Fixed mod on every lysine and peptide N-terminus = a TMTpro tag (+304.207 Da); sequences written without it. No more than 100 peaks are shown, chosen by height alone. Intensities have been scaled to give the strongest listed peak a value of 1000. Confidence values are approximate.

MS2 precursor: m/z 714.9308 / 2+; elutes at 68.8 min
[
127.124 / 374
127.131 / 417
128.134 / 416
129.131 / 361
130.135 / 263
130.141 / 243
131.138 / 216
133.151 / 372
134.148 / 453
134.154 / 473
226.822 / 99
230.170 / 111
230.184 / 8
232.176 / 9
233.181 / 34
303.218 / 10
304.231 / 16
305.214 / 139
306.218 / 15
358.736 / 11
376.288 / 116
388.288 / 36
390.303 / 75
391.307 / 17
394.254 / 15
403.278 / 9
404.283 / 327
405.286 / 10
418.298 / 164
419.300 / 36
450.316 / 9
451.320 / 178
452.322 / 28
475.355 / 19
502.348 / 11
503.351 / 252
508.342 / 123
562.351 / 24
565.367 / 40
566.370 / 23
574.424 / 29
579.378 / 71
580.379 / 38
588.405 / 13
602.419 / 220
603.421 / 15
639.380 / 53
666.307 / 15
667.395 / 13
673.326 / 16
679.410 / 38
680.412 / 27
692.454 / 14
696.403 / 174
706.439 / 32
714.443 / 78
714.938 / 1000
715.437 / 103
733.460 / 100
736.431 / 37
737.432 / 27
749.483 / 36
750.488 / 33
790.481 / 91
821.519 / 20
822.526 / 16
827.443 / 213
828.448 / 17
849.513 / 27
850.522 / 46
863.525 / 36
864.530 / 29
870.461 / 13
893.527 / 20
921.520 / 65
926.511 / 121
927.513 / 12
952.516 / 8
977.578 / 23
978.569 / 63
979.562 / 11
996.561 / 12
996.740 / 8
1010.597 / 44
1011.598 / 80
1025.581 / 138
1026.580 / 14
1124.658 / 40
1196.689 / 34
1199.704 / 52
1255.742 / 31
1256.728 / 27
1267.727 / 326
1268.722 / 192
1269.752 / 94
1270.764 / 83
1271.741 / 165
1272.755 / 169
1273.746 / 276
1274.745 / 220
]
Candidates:
- VVVMGMGK (confident)
Mods: only the fixed ones | Formula: C51[13C]14H115N11[15N]4O15S2 | Precursor mass error: -1.3 ppm | Share of listed intensity explained: 57% | Cleavages seen: 7 of 7 | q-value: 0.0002 | Stretches of unproven order: none
Fragment ions: 451.320 -> y1, 508.342 -> y2, 639.380 -> y3, 696.403 -> y4, 827.443 -> y5, 926.511 -> y6, 1025.581 -> y7, 404.283 -> b1, 503.351 -> b2, 602.419 -> b3, 733.460 -> b4, 790.481 -> b5, 921.520 -> b6, 376.288 -> a1, 475.355 -> a2, 574.424 -> a3, 893.527 -> a6, 305.214 -> whole tag, 127.124 -> tag reporter, 127.131 -> tag reporter, 128.134 -> tag reporter, 129.131 -> tag reporter, 130.135 -> tag reporter, 130.141 -> tag reporter, 131.138 -> tag reporter, 133.151 -> tag reporter, 134.148 -> tag reporter, 134.154 -> tag reporter, 306.218 -> whole tag iso1, 405.286 -> b1 iso1, 452.322 -> y1 iso1, 603.421 -> b3 iso1, 828.448 -> y5 iso1, 927.513 -> y6 iso1, 1026.580 -> y7 iso1
Apparently also in the isolation window: IFNGIQK (2+, m/z 714.45): 565.367 -> b2, 579.378 -> y2, 679.410 -> b3, 736.431 -> b4, 749.483 -> y4, 849.513 -> b5, 863.525 -> y5, 977.578 -> b6, 1010.597 -> y6

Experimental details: enzyme=trypsin. MS instrument: Orbitrap Fusion Lumos.